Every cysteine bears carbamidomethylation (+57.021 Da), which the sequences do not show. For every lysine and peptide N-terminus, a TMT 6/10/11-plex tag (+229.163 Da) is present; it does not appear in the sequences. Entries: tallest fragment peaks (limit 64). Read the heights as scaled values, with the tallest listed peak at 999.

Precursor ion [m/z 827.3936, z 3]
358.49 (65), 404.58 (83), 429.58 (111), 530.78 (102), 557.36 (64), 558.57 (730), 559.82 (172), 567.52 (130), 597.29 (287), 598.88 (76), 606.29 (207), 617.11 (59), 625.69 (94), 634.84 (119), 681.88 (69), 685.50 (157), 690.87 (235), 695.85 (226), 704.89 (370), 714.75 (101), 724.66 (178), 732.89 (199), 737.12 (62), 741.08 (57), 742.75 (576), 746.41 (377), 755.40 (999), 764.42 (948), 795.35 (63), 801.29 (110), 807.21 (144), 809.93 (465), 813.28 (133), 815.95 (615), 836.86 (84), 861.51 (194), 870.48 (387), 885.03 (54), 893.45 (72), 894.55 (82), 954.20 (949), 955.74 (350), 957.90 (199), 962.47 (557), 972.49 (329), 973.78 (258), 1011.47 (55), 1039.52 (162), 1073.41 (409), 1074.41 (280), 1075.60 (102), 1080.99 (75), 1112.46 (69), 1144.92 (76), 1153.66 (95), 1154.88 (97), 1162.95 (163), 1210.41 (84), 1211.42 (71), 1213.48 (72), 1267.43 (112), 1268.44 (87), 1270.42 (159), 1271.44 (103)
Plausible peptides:
1. GAAEPSPDGTTGHTYNQYTQR, probability 0.99
Elemental formula: C102[13C]4H159N30[15N]O38 | Theoretical neutral mass: 2479.1567 Da | Intensity explained: 23% | Bond coverage: 13 of 20 | From protein: Fibronectin (Fn1, P11276) | Species: Mus musculus | Observed mass: 2479.159 Da | Specificity: one end was not made by the enzyme
Peak labels: {"358.49": "b2", "429.58": "b3", "558.57": "b4", "567.52": "y4", "742.75": "b6", "836.86": "b15++", "893.45": "b16++", "957.90": "b17++", "972.49": "y7", "1011.47": "b9", "1073.41": "y8", "1074.41": "y8 13C", "1112.46": "b10", "1153.66": "b20++", "1213.48": "b11"}

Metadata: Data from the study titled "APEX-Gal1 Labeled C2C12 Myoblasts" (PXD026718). Sample origin: Mus musculus. Experimental condition: strain: C2C12; material: myoblast cells; treatment: APEX-galectin-1 proximity labeling; extract: streptavidin enrichment of biotinylated proteins. The sample was digested using trypsin. The spectra come from Orbitrap Fusion, and fragmentation was by CID. Fragment m/z values are accurate only to about 0.5.